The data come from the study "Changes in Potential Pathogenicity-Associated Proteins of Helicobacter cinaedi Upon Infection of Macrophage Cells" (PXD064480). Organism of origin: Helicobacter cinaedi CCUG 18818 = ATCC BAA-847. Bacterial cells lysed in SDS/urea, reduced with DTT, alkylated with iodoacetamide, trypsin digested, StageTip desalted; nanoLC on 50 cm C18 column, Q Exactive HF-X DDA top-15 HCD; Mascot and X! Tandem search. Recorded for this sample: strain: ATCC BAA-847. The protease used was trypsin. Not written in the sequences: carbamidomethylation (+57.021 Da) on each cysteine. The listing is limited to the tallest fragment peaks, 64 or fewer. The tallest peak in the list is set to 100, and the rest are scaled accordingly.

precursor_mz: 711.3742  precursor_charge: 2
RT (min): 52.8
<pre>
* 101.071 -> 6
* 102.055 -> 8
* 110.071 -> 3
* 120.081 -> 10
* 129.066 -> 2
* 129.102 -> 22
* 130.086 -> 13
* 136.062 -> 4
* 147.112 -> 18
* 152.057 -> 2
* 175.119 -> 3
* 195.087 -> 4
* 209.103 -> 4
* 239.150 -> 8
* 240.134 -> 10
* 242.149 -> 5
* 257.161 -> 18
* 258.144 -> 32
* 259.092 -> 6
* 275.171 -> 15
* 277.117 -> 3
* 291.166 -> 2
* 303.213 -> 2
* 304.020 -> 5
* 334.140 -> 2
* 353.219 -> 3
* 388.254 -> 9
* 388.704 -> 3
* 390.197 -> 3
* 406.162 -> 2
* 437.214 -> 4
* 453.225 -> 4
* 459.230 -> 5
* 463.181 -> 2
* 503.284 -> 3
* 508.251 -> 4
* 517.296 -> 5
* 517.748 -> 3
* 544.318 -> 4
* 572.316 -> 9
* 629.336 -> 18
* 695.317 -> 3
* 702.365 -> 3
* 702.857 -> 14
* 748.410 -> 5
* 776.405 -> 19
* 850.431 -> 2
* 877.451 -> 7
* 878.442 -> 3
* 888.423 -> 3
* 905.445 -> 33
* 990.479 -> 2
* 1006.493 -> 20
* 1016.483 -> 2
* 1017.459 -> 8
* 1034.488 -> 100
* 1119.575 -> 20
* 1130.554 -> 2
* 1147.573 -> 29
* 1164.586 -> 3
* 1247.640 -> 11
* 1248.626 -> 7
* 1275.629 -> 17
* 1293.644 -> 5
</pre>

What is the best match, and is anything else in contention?
RTSNLGFEEIQK
Conf.: 99%

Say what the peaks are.
147.112 y1; 275.171 y2; 388.254 y3; 517.296 y4; 850.431 y7; 1164.586 y10; 459.230 b4; 572.316 b5; 629.336 b6; 776.405 b7; 388.704 b7^2; 905.445 b8; 453.225 b8^2; 1034.488 b9; 517.748 b9^2; 1147.573 b10; 1275.629 b11; 129.102 y1-H2O; 130.086 y1-NH3; 257.161 y2-H2O; 258.144 y2-NH3; 888.423 b8-NH3; 1016.483 b9-H2O; 1017.459 b9-NH3; 1130.554 b10-NH3; 544.318 a5; 748.410 a7; 877.451 a8; 1006.493 a9; 1119.575 a10; 1247.640 a11; 702.365 parent-H2O^2; 702.857 parent-NH3^2; 242.149 internal IQ; 259.092 internal EE; 277.117 internal FE; 334.140 internal GFE; 406.162 internal FEE; 463.181 internal GFEE; 101.071 imm Q; 102.055 imm E; 120.081 imm F

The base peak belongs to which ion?
m/z 1034.488 is b9: the first 9 residues (RTSNLGFEE), charge 1+.

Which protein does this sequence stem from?
nitrite reductase (cytochrome; ammonia-forming) (HCBAA847_0635, A0AAI8MI23), residues 544 to 555 (other genes whose proteins hold it: 1).